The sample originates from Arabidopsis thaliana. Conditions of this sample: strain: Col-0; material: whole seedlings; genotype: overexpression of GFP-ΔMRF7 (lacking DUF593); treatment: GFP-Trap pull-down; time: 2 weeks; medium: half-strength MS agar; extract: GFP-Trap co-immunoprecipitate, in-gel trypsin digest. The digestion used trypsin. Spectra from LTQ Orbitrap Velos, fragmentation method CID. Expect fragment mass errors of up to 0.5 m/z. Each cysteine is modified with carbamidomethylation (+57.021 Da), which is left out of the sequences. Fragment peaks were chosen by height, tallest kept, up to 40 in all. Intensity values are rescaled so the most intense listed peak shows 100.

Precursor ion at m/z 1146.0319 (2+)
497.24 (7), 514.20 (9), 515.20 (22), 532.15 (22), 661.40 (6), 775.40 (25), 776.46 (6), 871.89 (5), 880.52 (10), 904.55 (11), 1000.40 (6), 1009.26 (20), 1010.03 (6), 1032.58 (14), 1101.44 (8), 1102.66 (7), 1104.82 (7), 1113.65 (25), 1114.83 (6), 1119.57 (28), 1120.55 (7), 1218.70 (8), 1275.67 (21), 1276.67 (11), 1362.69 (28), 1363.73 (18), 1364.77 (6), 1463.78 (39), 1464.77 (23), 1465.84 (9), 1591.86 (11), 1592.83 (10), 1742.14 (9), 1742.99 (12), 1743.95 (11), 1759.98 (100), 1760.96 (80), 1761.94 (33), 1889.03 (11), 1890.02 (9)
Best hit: CNKEPAQTSGVSQENMNLQR (99%)
Modified residues: only the fixed ones
Formula: C90H151N31O35S2
Intensity explained: 81%
Cleavages seen: 13 of 19
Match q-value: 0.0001
Order not shown by the fragments: C1-N2, P5-A6, M16-R20
Annotated peaks: 1759.98 y16, 1760.96 y16 M+1, 1463.78 y13, 1362.69 y12, 1119.57 y9, 775.40 y6, 1464.77 y13 M+1, 532.15 b4, 515.20 b4-17, 1275.67 y11, 1009.26 y18^2, 1363.73 y12 M+1, 1032.58 y8, 1742.99 y16-17, 1591.86 y14, 1276.67 y11 M+1, 904.55 y7, 1743.95 y16-17 M+1, 1889.03 y17, 880.52 y16^2, 1592.83 y14 M+1, 514.20 b4-18, 1890.02 y17 M+1, 1218.70 y10, 1120.55 y9 M+1, 776.46 y6 M+1, 661.40 y5